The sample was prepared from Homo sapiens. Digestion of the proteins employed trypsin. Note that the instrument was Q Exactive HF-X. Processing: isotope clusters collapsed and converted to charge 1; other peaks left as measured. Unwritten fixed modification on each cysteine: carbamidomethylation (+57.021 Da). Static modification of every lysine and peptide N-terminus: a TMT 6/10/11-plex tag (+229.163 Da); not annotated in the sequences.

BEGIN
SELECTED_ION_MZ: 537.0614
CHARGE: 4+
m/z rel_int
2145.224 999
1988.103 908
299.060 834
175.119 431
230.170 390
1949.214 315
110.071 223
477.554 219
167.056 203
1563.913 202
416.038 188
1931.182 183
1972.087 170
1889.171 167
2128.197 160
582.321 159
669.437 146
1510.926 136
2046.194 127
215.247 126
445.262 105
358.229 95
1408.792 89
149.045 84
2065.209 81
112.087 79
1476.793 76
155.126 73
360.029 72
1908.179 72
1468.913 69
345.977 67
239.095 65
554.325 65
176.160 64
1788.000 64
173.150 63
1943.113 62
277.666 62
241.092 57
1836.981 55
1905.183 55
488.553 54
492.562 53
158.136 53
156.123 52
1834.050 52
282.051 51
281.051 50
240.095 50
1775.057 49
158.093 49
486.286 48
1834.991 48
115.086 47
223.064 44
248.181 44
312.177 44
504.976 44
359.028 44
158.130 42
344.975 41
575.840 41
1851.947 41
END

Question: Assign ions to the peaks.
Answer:
175.119	y1 +R
312.177	y2 +H
669.437	y3 +K
1563.913	y9
1788.000	y11 +SH
358.229	b1 +Q
445.262	b2 +S
582.321	b3 +H
575.840	b6^2 +PKN
1476.793	b9 +PND
1834.050	b10 +K
158.093	y1-NH3
554.325	a3
2145.224	precursor
110.071	immonium H
112.087	immonium R-NH3
230.170	cleaved tag

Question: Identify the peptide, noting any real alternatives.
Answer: QSHPKNPNDKHR, probability 0.99

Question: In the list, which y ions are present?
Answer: y1, y2, y3, y9 and y11.

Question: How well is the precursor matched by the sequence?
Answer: Theory gives m/z 537.0616; the error is then -0.3 ppm.

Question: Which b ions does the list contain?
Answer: b1, b2, b3, b6, b9 and b10.